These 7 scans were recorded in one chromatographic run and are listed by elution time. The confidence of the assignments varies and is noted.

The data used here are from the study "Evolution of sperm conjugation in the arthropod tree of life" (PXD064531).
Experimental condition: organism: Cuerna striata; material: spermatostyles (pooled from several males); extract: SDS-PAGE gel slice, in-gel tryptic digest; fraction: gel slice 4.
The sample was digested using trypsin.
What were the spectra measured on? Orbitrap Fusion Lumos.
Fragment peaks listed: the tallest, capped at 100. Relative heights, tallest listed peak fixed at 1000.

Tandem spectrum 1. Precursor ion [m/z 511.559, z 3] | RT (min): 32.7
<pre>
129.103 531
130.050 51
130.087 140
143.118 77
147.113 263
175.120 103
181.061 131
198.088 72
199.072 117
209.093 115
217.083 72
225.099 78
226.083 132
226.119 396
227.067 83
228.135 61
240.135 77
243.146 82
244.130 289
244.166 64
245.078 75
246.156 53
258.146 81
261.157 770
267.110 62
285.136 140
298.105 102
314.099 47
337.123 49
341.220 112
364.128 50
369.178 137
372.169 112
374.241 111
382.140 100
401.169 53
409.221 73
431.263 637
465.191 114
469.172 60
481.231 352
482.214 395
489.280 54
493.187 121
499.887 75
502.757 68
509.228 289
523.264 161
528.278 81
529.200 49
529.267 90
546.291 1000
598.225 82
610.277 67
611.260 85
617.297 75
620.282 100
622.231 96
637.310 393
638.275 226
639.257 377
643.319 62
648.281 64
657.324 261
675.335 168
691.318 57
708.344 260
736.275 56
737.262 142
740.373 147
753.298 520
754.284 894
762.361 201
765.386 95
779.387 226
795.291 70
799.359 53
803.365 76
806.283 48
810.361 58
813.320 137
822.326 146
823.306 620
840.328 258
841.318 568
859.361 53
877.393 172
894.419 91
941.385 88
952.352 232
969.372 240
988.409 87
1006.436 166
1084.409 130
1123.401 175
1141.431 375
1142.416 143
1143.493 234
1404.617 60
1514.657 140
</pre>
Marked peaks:
y1 +K: 147.113
y2 +N: 261.157
y3 +I: 374.241
y4 +G: 431.263
y5 +N[Deamidated]: 546.291
y6 +E: 675.335
y7 +S: 762.361
y8 +D: 877.393
y9 +E: 1006.436
y10 +H: 1143.493
y12 +NF: 1404.617
y1-H2O: 129.103
y1-NH3: 130.087
y2-H2O: 243.146
y2-NH3: 244.130
y5-NH3: 529.267
y6-H2O: 657.324
b2-H2O: 225.099
b2-NH3: 226.083
b3-H2O: 372.169
b4-H2O: 509.228
b5-H2O: 638.275
b5-NH3: 639.257
b6-H2O: 753.298
b6-NH3: 754.284
b7-H2O: 840.328
b7-NH3: 841.318
b8-H2O: 969.372
b9-H2O: 1084.409
b10-H2O: 1141.431
b10-NH3: 1142.416
int SE-H2O: 199.072
int SE: 217.083
int ED-H2O: 227.067
int IN: 228.135
int ED: 245.078
int HE: 267.110
int FH: 285.136
int HED-H2O: 364.128
int HED: 382.140
int HEDS: 469.172
Proposed peptide: QNFHEDSEN[Deamidated]GINK
Probability correct: 99%
Not ruled out: none
Formula: C63H93N19O26
Monoisotopic mass: 1531.6539 Da
From protein: Ferritin (g.20343, A0A1B6EVQ9)
Observed mass: 1531.655 Da

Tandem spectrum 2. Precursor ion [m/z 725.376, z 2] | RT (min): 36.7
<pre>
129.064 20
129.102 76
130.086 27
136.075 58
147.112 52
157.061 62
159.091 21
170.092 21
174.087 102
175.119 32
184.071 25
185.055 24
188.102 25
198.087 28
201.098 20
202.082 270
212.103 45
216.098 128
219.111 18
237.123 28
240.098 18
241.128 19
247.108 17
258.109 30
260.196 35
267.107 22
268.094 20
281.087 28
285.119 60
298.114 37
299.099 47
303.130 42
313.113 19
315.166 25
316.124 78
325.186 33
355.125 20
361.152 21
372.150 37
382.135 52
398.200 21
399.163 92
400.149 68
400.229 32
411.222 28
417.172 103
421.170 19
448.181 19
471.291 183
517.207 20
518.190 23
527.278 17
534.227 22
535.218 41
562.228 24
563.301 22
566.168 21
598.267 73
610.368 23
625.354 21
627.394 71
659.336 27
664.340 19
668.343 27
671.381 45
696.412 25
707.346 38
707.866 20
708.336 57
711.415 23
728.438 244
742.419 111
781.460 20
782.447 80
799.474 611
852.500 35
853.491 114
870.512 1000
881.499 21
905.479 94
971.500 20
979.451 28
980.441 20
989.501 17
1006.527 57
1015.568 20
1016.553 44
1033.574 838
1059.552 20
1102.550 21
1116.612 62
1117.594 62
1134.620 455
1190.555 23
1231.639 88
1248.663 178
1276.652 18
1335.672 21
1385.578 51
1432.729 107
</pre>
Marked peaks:
y1 +K: 147.112
y2 +L: 260.196
y4 +PN: 471.291
y5 +R: 627.394
y6 +T: 728.438
y7 +A: 799.474
y8 +A: 870.512
y9 +Y: 1033.574
y10 +T: 1134.620
y11 +N: 1248.663
b2 +NS: 202.082
b3 +N: 316.124
b4 +T: 417.172
b9: 979.451
b11 +PN: 1190.555
y1-H2O: 129.102
y1-NH3: 130.086
y5-NH3: 610.368
y6-NH3: 711.415
y7-H2O: 781.460
y7-NH3: 782.447
y8-H2O: 852.500
y8-NH3: 853.491
y9-H2O: 1015.568
y9-NH3: 1016.553
y10-H2O: 1116.612
y10-NH3: 1117.594
y11-NH3: 1231.639
b2-H2O: 184.071
b2-NH3: 185.055
b3-H2O: 298.114
b3-NH3: 299.099
b4-H2O: 399.163
b4-NH3: 400.149
b5-H2O: 562.228
a2: 174.087
int NT-CO: 188.102
int NT-H2O: 198.087
int PN: 212.103
int NT: 216.098
int SNT-H2O: 285.119
int SNT: 303.130
int PNL: 325.186
int AATR: 400.229
Imm-Y: 136.075
Proposed peptide: NSNTYAATRPNLK
Probability correct: 99%
Not ruled out: none
Formula: C61H100N20O21
Monoisotopic mass: 1448.7372 Da
From protein: CoA-binding domain-containing protein (g.8941, A0A1B6EQS4)
Observed mass: 1448.737 Da

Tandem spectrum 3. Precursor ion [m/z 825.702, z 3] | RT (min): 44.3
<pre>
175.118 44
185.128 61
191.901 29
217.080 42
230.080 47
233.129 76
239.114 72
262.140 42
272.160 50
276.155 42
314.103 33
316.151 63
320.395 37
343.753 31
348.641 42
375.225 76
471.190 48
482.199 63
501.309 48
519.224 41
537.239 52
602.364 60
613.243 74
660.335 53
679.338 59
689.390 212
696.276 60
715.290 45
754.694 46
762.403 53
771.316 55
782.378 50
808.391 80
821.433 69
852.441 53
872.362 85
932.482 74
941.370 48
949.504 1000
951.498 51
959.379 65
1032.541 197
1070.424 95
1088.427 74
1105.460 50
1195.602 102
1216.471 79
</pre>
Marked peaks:
y4: 501.309
y5 +T: 602.364
y6 +S: 689.390
y7 +Y: 852.441
y8 +P: 949.504
b2 +HT: 239.114
b4 +EN: 482.199
b5 +M: 613.243
y8-NH3: 932.482
b6-H2O: 696.276
b6-H2O++: 348.641
int SE: 217.080
Proposed peptide: HTENMTATSEQ[Deamidated]YMPYSTTRPK isolated at M+1
Probability correct: 75%
Not ruled out: HTENMTATSEQYMPYSTTRPK isolated at M+2 (prob. 10%)
From protein: NADH dehydrogenase [ubiquinone] 1 alpha subcomplex subunit 12 (g.21287, A0A1B6EZ87)
Observed mass: 2474.084 Da (M+1 peak)

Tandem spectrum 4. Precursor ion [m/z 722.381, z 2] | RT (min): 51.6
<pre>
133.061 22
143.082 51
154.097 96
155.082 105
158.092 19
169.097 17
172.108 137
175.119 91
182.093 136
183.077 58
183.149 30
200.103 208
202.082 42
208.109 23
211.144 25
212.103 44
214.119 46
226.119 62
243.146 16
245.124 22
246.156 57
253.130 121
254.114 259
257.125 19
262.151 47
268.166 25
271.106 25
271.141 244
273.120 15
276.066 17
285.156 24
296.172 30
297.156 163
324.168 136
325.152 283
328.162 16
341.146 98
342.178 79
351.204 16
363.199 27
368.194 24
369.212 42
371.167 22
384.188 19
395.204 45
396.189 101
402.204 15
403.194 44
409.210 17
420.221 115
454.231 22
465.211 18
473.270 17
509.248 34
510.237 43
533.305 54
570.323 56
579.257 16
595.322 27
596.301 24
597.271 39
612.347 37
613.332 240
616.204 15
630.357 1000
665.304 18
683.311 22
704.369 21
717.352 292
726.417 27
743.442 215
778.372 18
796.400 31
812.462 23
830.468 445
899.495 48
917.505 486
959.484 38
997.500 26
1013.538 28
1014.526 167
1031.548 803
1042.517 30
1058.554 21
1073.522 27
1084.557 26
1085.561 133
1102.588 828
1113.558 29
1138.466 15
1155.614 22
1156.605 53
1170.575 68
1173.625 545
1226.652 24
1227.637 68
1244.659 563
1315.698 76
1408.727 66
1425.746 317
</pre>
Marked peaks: no ion series assigned
Proposed peptide: unassigned
Observed mass: 1442.747 Da

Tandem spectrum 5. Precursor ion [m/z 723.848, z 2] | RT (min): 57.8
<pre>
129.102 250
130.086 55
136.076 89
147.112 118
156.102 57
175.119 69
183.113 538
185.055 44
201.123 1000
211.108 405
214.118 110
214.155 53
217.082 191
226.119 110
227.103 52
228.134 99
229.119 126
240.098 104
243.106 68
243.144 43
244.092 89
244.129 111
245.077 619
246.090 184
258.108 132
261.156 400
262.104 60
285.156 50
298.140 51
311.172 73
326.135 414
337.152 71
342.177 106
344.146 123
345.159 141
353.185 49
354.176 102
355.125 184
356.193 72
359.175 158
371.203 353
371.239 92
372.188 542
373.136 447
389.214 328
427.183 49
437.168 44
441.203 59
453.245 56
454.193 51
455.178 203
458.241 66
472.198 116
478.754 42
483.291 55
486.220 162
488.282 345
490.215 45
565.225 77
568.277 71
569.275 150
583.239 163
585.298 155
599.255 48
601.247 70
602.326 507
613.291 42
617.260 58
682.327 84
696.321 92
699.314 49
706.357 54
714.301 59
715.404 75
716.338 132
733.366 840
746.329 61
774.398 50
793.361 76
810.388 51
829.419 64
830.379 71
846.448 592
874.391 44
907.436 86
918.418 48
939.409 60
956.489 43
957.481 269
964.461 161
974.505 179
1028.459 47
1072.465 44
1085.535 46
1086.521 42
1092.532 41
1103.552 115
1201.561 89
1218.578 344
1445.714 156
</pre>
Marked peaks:
y1 +K: 147.112
y2 +N: 261.156
y3 +Q: 389.214
y4 +V: 488.282
y5 +N: 602.326
y6 +M: 733.366
y7 +I: 846.448
y8 +Q: 974.505
y9 +E: 1103.552
y10 +D: 1218.578
b2 +EV: 229.119
b3 +D: 344.146
b5 +EQ: 601.247
y1-H2O: 129.102
y1-NH3: 130.086
y2-H2O: 243.144
y2-NH3: 244.129
y3-H2O: 371.203
y3-NH3: 372.188
y5-NH3: 585.298
y6-NH3: 716.338
y7-NH3: 829.419
y8-NH3: 957.481
y9-H2O: 1085.535
y9-NH3: 1086.521
y10-NH3: 1201.561
b2-H2O: 211.108
b3-H2O: 326.135
b4-H2O: 455.178
b5-H2O: 583.239
b6-H2O: 696.321
a2: 201.123
int NV: 214.118
int DE-CO: 217.082
int VQ: 228.134
int EQ-H2O: 240.098
int QN: 243.106
int DE: 245.077
int MN: 246.090
int EQ: 258.108
int NVQ: 342.177
int MNV: 345.159
int DEQ-H2O: 355.125
int IMN: 359.175
int DEQ: 373.136
int IMNV: 458.241
int DEQI: 486.220
Proposed peptide: EVDEQIMNVQNK
Probability correct: 90%
Not ruled out: none
Formula: C59H99N17O23S
Monoisotopic mass: 1445.6820 Da
Observed mass: 1445.681 Da

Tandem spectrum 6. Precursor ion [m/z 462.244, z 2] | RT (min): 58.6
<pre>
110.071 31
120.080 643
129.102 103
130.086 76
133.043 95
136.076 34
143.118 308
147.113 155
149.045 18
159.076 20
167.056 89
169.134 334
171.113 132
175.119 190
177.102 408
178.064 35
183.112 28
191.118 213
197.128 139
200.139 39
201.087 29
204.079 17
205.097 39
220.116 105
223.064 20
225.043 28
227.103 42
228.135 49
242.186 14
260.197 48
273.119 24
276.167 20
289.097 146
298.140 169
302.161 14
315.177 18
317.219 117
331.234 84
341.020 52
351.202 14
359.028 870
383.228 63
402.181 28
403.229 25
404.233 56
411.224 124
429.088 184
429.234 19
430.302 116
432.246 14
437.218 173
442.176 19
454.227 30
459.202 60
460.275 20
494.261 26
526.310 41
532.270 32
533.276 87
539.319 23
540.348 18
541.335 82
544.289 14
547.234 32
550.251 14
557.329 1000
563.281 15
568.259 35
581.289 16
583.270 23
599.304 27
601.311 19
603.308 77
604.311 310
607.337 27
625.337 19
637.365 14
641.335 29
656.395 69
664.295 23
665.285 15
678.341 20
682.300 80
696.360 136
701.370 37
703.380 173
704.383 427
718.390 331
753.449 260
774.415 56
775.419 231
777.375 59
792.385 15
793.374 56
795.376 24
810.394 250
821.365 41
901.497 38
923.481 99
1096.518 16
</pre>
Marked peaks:
y1 +K: 147.113
y4 +GLD[Cation:Na]: 454.227
y5 +E: 583.270
y6 +I: 696.360
y7 +N: 810.394
b2 +IN: 228.135
b7: 777.375
y1-H2O: 129.102
y1-NH3: 130.086
y6-H2O: 678.341
y7-H2O: 792.385
y7-NH3: 793.374
a2: 200.139
precursor: 923.481
Proposed peptide: INIEGLDK and a sodium ion in place of a proton (+21.982 Da), position not fixed by the fragments
Probability correct: 35%
Not ruled out: other (prob. 65%)
Observed mass: 922.473 Da

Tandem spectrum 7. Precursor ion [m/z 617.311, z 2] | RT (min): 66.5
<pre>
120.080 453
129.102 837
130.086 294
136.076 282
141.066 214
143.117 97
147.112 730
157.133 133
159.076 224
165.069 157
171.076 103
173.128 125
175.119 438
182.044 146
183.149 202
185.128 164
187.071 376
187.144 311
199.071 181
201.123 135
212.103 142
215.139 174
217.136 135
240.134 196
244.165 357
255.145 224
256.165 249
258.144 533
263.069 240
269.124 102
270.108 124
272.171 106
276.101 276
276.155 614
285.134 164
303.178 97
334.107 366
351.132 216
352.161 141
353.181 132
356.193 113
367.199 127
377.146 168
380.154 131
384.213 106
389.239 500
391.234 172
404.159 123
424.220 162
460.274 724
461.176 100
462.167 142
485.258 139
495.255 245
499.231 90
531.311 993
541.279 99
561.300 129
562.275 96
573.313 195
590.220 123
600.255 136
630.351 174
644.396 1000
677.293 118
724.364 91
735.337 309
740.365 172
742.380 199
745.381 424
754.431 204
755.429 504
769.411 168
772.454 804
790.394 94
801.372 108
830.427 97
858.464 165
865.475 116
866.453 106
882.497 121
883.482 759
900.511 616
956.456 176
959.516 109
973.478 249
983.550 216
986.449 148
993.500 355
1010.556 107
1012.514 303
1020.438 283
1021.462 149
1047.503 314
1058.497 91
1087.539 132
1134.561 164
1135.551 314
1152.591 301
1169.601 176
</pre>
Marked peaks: no ion series assigned
Proposed peptide: unassigned
Observed mass: 1232.607 Da